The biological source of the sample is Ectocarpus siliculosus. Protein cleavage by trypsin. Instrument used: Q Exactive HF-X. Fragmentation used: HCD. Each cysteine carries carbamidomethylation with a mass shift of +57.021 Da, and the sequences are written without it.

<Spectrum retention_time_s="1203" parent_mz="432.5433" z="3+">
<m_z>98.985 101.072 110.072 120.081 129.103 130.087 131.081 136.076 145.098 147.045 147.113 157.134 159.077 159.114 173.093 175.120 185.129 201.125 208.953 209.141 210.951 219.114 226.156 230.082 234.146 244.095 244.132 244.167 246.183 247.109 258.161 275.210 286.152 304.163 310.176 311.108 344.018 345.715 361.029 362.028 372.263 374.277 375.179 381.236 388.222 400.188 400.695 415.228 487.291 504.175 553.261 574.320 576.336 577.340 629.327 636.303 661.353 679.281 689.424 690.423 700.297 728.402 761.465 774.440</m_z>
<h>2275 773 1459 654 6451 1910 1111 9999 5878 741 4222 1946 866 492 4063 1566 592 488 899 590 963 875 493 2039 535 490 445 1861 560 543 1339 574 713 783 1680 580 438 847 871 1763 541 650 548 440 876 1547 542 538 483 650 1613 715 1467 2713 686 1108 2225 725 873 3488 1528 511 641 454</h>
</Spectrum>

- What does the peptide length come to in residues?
  It has 12 residues.

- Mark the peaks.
  - 129.103: y1-H2O
- 147.113: y1
- 661.353: y6
- 130.087: y1-NH3
- 244.167: y2
- 131.081: a2
- 159.077: b2
- 574.320: y5
- 504.175: b5-H2O
- 372.263: y3
- 226.156: y2-H2O
- 487.291: y4
- 774.440: y7

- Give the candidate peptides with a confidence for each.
  ASDM[Oxidation]TLSSDKPK 99%

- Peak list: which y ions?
  y1, y2, y3, y4, y5, y6 and y7.

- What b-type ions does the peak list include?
  b2.